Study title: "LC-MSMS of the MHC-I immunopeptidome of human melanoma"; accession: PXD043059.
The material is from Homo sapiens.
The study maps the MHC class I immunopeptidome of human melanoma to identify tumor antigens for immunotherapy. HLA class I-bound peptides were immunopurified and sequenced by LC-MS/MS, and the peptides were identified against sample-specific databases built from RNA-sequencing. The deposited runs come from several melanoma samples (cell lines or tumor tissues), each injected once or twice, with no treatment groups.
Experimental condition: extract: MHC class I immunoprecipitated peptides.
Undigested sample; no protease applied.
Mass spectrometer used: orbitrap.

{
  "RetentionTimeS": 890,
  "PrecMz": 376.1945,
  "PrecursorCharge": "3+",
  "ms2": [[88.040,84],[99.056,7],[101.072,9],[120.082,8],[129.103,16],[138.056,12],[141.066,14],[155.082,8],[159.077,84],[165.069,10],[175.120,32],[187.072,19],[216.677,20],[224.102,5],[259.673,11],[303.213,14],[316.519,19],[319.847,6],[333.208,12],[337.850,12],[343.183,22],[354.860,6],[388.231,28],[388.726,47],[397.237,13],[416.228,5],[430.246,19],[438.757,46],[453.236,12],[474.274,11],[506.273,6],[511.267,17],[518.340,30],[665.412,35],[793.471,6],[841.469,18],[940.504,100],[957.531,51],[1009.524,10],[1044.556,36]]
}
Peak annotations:
88.040: a1
101.072: imm Q
120.082: imm F
159.077: a2
175.120: y1
187.072: b2
259.673: y4^2
303.213: y2
333.208: y5^2
337.850: y8^3
354.860: parent-64^3
388.231: y6-18^2
388.726: y6-17^2
397.237: y6^2
474.274: y8-64^2
506.273: y8^2
518.340: y4
665.412: y5
793.471: y6
940.504: y7
Top candidate: DAM(+15.99)QFSKKR (99%)
Monoisotopic mass: 1125.5601 Da
Error: +1.4 ppm
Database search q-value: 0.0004
Protein's organism: Homo sapiens